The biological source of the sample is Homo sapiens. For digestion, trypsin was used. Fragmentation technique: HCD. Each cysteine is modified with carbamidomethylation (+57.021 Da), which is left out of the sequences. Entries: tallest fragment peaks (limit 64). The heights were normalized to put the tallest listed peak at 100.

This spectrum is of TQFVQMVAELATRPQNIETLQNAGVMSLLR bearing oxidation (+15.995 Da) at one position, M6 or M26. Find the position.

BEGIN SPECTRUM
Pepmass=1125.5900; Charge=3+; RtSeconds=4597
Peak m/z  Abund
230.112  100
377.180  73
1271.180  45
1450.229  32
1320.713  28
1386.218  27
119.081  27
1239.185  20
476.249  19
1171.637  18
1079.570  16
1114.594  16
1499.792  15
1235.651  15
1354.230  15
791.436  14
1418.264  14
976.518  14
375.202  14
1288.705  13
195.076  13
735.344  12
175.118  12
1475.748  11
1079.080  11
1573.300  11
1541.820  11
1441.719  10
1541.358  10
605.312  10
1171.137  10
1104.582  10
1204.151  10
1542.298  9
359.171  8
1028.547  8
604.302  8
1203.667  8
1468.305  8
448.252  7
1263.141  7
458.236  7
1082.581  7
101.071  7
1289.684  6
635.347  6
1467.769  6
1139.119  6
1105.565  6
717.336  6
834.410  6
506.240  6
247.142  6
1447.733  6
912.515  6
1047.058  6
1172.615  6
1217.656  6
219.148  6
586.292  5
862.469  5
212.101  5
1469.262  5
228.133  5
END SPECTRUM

Modification at M26 explains b19++ at 1079.570, y23++ at 1271.180 and y24++ at 1320.713; modification at M6 does not. Position of the modification: M26. Written out: TQFVQMVAELATRPQNIETLQNAGVM(ox)SLLR.

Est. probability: 0.99
Assigned peaks:
175.118 → y1
635.347 → y5
791.436 → y7
862.469 → y8
976.518 → y9
1104.582 → y10
1217.656 → y11
1447.733 → y13
1028.547 → y18++
1079.080 → y19++
1114.594 → y20++
1171.137 → y21++
1235.651 → y22++
1271.180 → y23++
1320.713 → y24++
1386.218 → y25++
1450.229 → y26++
1499.792 → y27++
1573.300 → y28++
230.112 → b2
377.180 → b3
476.249 → b4
604.302 → b5
735.344 → b6
834.410 → b7
1475.748 → b13
1079.570 → b19++
1105.565 → y20-H2O++
1288.705 → y24-CH4SO++
1354.230 → y25-CH4SO++
1441.719 → y26-NH3++
212.101 → b2-H2O
359.171 → b3-H2O
458.236 → b4-H2O
586.292 → b5-H2O
717.336 → b6-H2O
448.252 → a4
219.148 → internal FV-CO
228.133 → internal VQ
247.142 → internal FV
375.202 → internal QFV
506.240 → internal FVQM
101.071 → immonium Q
1171.637 → y21++ iso1